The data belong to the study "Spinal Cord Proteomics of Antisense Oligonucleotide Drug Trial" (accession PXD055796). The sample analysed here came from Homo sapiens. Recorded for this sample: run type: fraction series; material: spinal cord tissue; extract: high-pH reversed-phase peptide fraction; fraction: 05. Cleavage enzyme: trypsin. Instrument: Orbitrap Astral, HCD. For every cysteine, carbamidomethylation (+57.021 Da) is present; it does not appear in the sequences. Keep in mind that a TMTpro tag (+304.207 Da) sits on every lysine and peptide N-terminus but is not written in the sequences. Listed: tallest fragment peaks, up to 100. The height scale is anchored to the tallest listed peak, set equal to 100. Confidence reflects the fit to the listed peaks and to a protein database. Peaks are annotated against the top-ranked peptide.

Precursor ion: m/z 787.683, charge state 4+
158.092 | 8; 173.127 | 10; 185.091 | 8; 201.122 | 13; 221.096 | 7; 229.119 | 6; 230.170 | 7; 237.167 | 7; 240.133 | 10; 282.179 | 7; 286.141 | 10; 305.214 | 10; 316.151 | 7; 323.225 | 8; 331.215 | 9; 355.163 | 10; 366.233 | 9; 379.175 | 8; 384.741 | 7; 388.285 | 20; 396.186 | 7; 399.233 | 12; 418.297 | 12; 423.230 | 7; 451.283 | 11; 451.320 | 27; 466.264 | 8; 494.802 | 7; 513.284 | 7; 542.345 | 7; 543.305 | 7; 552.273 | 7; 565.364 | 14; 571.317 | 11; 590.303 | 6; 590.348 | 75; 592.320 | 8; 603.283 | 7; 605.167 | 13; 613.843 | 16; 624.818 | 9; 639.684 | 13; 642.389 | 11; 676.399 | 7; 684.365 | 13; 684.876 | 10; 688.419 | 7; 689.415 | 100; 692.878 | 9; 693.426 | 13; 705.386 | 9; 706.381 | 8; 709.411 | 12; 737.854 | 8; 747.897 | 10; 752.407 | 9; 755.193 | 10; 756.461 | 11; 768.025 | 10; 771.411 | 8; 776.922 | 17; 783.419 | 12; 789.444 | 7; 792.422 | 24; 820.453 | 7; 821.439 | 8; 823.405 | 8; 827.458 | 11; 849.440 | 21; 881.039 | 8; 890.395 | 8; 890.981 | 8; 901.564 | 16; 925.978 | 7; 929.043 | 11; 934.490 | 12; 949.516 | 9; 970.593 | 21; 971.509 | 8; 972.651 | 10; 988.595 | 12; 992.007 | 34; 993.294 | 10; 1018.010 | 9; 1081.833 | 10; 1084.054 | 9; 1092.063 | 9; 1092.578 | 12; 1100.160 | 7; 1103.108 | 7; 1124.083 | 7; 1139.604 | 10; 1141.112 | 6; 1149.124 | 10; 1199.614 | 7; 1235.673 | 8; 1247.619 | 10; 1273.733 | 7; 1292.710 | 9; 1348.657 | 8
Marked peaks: 451.320 -> y1, 565.364 -> y2, 693.426 -> y3, 1124.083 -> y18(2+), 418.297 -> b1, 590.348 -> b3, 689.415 -> b4, 901.564 -> b6, 988.595 -> b7, 1273.733 -> b10, 676.399 -> y3-17, 613.843 -> y8-18(2+), 970.593 -> b7-18, 783.419 -> p-17(4+), 286.141 -> int. IDG, 316.151 -> int. SID, 305.214 -> tag ion
Candidates:
- IGDVVLSIDGINAQGM[Oxidation]THLEAQNK (0.90)
Modifications: oxidation on M16
Formula: C123[13C]14H229N33[15N]4O44S
Monoisotopic mass: 3146.6891 Da
Matched intensity: 32%
Bond coverage: 9 of 23
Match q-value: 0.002
From protein: PDZ and LIM domain protein 5 (PDLIM5, Q96HC4)
Location: 46-69
Neutral mass: 3146.703 Da
Order taken from the database: G2-D3, V5-L6, I8-G10, I11-A21